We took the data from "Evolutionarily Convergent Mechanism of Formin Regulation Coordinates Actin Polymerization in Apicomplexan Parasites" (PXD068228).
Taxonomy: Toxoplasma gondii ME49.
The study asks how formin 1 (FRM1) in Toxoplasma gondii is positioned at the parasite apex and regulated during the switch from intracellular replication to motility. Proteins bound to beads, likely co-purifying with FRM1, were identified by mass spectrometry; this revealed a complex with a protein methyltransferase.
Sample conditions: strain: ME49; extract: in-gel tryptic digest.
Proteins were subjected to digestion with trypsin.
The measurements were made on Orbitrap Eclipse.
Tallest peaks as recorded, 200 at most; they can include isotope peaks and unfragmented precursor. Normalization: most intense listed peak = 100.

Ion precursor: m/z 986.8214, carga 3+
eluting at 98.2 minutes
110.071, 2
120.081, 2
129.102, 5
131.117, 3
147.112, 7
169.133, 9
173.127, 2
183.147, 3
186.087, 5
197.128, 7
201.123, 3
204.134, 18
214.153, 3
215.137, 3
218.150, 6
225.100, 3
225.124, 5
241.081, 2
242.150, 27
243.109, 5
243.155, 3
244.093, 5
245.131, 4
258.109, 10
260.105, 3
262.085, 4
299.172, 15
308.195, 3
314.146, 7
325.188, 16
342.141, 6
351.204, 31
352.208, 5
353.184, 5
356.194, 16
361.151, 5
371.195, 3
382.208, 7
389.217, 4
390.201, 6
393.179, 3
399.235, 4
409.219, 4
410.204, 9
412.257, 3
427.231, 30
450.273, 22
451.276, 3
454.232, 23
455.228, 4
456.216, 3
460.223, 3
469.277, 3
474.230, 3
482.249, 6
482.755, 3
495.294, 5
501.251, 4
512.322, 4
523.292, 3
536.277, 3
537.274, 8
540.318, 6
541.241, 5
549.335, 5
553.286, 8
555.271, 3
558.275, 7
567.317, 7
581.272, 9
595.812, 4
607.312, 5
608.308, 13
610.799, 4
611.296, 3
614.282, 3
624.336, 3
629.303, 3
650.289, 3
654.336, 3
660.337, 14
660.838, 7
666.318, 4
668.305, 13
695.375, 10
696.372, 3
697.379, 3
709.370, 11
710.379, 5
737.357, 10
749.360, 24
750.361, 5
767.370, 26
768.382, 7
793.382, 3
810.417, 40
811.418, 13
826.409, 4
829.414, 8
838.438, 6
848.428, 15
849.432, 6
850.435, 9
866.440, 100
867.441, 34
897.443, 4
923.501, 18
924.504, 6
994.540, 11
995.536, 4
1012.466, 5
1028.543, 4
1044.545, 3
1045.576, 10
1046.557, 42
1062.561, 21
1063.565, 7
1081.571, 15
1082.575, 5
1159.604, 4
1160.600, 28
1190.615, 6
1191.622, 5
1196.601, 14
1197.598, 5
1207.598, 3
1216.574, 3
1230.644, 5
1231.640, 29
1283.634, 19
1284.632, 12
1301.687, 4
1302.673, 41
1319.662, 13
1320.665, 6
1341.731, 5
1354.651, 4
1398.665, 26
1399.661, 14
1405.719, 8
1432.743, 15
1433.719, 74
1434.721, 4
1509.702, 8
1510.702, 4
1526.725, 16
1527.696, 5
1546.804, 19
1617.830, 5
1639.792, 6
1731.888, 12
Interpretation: SLDQHSVVPVQELQDSDSAITC[Carbamidomethyl]VVFGK (high)
Modifications: carbamidomethylation on C22
Mass error: -0.6 ppm
Share of listed intensity explained: 56%
Bonds covered: 23 of 26
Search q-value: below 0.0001
Observed mass: 2957.442 Da
Stretches of unproven order: S1-L2, D3-H5
Peaks accounted for:
imm(H): 110.071
imm(F): 120.081
y1-H2O: 129.102
y1: 147.112
internal-VP-CO: 169.133
a2: 173.127
internal-VP: 197.128
b2: 201.123
y2: 204.134
internal-HS: 225.100
internal-DQ: 244.093
internal-QE: 258.109
internal-C[Carbamidomethyl]V: 260.105
internal-TC[Carbamidomethyl]: 262.085
internal-PVQ: 325.188
y3: 351.204
y3 iso1: 352.208
internal-QEL-H2O: 353.184
internal-QEL: 371.195
y4: 450.273
y4 iso1: 451.276
internal-PVQE: 454.232
internal-TC[Carbamidomethyl]VV: 460.223
b9^2: 482.249
b9^2 iso1: 482.755
y5: 549.335
internal-PVQEL: 567.317
b5: 581.272
b11^2: 595.812
b6-H2O: 650.289
b12^2: 660.337
b12^2 iso1: 660.838
b6: 668.305
internal-PVQELQ: 695.375
internal-PVQELQ iso1: 696.372
y6: 709.370
y6 iso1: 710.379
b7-H2O: 749.360
b7-H2O iso1: 750.361
b7: 767.370
y7-NH3: 793.382
y7: 810.417
y7 iso1: 811.418
b15-H2O^2: 829.414
a8: 838.438
b8-H2O: 848.428
b8-H2O iso1: 849.432
b8: 866.440
b8 iso1: 867.441
y8: 923.501
y8 iso1: 924.504
y9: 994.540
y9 iso1: 995.536
b10-H2O: 1044.545
b10: 1062.561
b10 iso1: 1063.565
y10: 1081.571
y10 iso1: 1082.575
b11: 1190.615
b11 iso1: 1191.622
y11: 1196.601
y11 iso1: 1197.598
y12: 1283.634
y12 iso1: 1284.632
b12: 1319.662
b12 iso1: 1320.665
y13: 1398.665
y13 iso1: 1399.661
b13: 1432.743
y14-NH3: 1509.702
y14-NH3 iso1: 1510.702
y14: 1526.725
y15: 1639.792
Probably co-isolated: IQNAIMAANPVLEAFGNAK/2 at m/z 986.52, with y2 218.150, b2 242.150, b3 356.194, y4 389.217, b4 427.231, b5 540.318, y10 1045.576, y12 1230.644, y13 1301.687